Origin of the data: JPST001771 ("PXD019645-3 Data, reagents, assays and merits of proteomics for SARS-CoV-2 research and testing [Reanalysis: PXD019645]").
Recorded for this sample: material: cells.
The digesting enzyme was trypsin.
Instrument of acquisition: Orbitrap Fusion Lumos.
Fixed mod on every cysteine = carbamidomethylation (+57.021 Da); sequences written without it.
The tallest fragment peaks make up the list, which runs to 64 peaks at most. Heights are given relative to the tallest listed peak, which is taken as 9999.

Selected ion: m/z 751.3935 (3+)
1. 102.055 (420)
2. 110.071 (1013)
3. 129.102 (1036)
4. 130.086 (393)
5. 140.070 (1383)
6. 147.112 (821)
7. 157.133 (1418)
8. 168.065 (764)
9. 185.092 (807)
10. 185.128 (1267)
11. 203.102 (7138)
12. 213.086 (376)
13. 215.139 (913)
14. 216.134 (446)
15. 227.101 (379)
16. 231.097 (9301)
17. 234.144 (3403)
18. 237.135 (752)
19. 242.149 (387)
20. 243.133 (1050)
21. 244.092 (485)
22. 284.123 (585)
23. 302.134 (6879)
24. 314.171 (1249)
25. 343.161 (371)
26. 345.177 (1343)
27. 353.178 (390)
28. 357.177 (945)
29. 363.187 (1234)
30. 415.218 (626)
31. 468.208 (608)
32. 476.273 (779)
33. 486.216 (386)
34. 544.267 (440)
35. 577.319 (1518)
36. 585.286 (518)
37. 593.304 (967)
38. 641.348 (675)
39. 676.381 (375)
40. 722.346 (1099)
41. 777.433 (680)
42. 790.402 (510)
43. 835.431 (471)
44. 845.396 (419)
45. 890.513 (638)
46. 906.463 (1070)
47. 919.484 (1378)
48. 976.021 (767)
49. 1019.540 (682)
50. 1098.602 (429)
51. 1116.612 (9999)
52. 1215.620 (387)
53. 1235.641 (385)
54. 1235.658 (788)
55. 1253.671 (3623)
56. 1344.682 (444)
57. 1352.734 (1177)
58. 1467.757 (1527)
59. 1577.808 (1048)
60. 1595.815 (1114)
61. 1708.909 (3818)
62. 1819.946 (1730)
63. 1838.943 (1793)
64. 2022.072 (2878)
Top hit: TEALELQDVHPELTVTIESK
Confidence in the match: near certain
Next best: -
Chemical formula: C98H162N24O36 | Calculated mass: 2251.1584 Da | Mass error: +0.1 ppm | Explained intensity: 86% | Observed mass: 2251.159 Da | Residues the ladder does not order: T1-E2, P11-E12
Explained peaks:
- immonium E, 102.055
- immonium H, 110.071
- y1-H2O, 129.102
- y1-NH3, 130.086
- y1, 147.112
- int. AL-CO, 157.133
- int. AL, 185.128
- a2, 203.102
- b2-H2O, 213.086
- int. LT, 215.139
- y2-H2O, 216.134
- int. PE, 227.101
- b2, 231.097
- y2, 234.144
- int. VH, 237.135
- int. LQ, 242.149
- int. LE, 243.133
- int. QD, 244.092
- b3-H2O, 284.123
- b3, 302.134
- int. EAL, 314.171
- int. QDV, 343.161
- y3-H2O, 345.177
- int. LQD, 357.177
- y3, 363.187
- b4, 415.218
- y4, 476.273
- int. ELQD, 486.216
- y5, 577.319
- int. PELTVT, 641.348
- y6, 676.381
- y7, 777.433
- y8, 890.513
- y16++, 919.484
- y17++, 976.021
- y10-H2O, 1098.602
- y10, 1116.612
- y11-H2O, 1235.658
- y11, 1253.671
- y12, 1352.734
- y13, 1467.757
- y14-H2O, 1577.808
- y14, 1595.815
- y15, 1708.909
- y16-H2O, 1819.946
- y18, 2022.072